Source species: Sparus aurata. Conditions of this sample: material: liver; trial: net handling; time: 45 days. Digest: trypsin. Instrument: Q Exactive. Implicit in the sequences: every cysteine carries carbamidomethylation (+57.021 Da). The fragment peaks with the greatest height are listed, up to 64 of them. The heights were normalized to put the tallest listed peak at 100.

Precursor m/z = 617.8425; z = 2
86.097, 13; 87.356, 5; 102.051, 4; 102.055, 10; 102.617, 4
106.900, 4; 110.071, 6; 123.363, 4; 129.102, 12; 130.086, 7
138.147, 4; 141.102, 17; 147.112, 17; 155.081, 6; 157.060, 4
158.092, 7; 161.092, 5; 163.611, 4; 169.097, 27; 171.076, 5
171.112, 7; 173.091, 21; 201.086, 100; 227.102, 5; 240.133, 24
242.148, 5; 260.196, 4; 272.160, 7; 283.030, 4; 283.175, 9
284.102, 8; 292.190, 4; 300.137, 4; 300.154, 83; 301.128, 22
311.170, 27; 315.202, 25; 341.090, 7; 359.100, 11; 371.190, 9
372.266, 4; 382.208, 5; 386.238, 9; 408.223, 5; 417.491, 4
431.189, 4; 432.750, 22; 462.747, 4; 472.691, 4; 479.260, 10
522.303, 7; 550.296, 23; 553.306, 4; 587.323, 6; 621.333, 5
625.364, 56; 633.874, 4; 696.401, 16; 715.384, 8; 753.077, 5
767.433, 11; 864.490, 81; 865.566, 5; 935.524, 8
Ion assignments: 147.112: y1 +K, 315.202: y3 +PA, 386.238: y4 +A, 625.364: y7 +PAA, 696.401: y8 +A, 767.433: y9 +A, 864.490: y10 +P, 432.750: y10 2+, 935.524: y11 +A, 201.086: b2 +AE, 300.154: b3 +V, 371.190: b4 +A, 129.102: y1-H2O, 130.086: y1-NH3, 173.091: a2, 272.160: a3, 141.102: internal AP-CO, 169.097: internal AP, 171.112: internal VA, 240.133: internal APA, 311.170: internal APAA, 408.223: internal PAAPA, 479.260: internal PAAPAA, 102.055: imm. E
Candidates, best first:
1. AEVAPAAPAAAPAK (99%)
Modifications: none | Formula: C55H91N15O17 | Monoisotopic mass: 1233.6717 Da | From protein: Histone H1 (A0A671WNY4) | Residues: 2-15 | Order taken from the database: A1-E2, P8-A10, P12-A13